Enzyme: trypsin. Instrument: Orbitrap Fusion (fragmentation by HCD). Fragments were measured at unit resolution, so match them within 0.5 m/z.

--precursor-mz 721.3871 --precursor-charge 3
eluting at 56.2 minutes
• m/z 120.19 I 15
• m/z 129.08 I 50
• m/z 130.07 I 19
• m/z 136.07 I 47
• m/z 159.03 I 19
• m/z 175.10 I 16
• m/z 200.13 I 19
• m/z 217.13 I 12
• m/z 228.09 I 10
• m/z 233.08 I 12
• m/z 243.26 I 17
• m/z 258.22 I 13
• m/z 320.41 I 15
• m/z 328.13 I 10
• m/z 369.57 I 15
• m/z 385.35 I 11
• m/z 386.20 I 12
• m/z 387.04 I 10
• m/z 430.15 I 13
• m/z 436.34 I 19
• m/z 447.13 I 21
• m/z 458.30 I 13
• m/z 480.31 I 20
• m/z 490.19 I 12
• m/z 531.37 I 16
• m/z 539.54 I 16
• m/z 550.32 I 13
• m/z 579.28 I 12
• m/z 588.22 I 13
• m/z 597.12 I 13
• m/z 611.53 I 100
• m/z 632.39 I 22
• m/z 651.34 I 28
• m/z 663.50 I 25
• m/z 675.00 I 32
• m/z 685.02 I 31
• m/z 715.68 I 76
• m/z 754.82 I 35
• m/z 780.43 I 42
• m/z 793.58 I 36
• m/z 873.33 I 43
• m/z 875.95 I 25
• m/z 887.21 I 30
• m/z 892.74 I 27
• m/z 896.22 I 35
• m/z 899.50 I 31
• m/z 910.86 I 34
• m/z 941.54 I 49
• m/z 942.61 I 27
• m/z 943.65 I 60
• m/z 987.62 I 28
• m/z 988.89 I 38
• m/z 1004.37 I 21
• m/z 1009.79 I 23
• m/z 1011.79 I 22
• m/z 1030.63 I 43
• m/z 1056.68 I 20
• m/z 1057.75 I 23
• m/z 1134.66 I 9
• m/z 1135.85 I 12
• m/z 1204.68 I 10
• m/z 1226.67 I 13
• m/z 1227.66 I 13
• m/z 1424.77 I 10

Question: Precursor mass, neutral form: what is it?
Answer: 2161.139 Da, obtained as 3 × (m/z − 1.00728).

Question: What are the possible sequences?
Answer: RNVRLVPTGLDFGQEGFTR [very strong, 99%]

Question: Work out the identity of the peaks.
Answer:
  120.19 immonium F
  129.08 a1
  136.07 b2 2+
  175.10 y1
  243.26 a2
  258.22 y2-H2O
  320.41 b5 2+
  480.31 y4
  611.53 b11 2+
  663.50 b18 3+ or y18-H2O 3+
  685.02 b12 2+
  715.68 precursor-H2O 3+
  941.54 y8
  942.61 y8 M+1
  1226.67 y11
  1424.77 y13

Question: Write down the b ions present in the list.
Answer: b2, b5, b11 and b12.

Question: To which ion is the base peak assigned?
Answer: m/z 611.53 represents b11 2+, namely the first 11 residues (RNVRLVPTGLD), charge 2+.